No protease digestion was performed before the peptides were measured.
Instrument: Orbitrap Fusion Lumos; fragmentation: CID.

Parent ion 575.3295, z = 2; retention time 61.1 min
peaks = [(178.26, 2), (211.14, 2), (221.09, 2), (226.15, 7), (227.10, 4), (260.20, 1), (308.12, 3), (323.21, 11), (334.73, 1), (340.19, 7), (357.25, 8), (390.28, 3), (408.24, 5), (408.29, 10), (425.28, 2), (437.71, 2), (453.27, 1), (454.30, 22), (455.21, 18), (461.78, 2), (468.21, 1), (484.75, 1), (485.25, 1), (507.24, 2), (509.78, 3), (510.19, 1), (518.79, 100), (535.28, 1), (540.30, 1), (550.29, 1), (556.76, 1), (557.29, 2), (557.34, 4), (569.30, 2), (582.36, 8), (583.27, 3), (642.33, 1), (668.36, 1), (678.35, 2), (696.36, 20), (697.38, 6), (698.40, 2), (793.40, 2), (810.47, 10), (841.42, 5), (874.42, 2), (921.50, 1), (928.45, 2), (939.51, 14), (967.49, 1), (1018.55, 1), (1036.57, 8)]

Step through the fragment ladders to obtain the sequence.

Precursor (2+) at m/z 575.3295: neutral mass 1148.644 Da.

The y series goes from the C-terminus, and its starting value is water plus a proton (19.018):
y2 260.20: +241.18 = a mass that would fit K + L/I
y3 357.25: +97.05 = P
y4 454.30: +97.05 = P
y5 582.36: +128.06 = Q
y6 697.38: +115.02 = D
y7 810.47: +113.09 = L/I
y8 939.51: +129.04 = E
y9 1036.57: +97.06 = P
MH+ - last y ion: 113.08 = L/I

b-ion ladder, read starting at the N-terminus, from a single proton (1.007):
b2 211.14: +210.13 = a mass that would fit L/I + P
b3 340.19: +129.05 = E
b4 453.27: +113.08 = L/I
b6 696.36: +243.09 = a mass that would fit D + Q, or E + N, or G + W
b7 793.40: +97.04 = P
b9 1018.55: +225.15 = a mass that would fit K + P
(MH+ - H2O) less the final b ion: 113.09 = L/I

b 1018.55 plus y 260.20 differs from the neutral mass plus two protons by 128.09 = K

With a calculated mass of 1148.644 Da, IPELDQPPKL is the matched peptide. Caveat: nothing in these steps tells L from I.

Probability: 0.99
Peaks accounted for: 211.14: b2, 226.15: internal PK, 227.10: internal PE, 260.20: y2, 323.21: internal PPK, 340.19: b3, 357.25: y3, 425.28: a4, 453.27: b4, 454.30: y4, 455.21: internal PELD, 509.78: b9^2, 518.79: y9^2, 550.29: b5-H2O, 582.36: y5, 583.27: internal PELDQ, 668.36: a6, 678.35: b6-H2O, 696.36: b6, 697.38: y6, 793.40: b7, 810.47: y7, 921.50: y8-H2O, 939.51: y8, 1018.55: b9, 1036.57: y9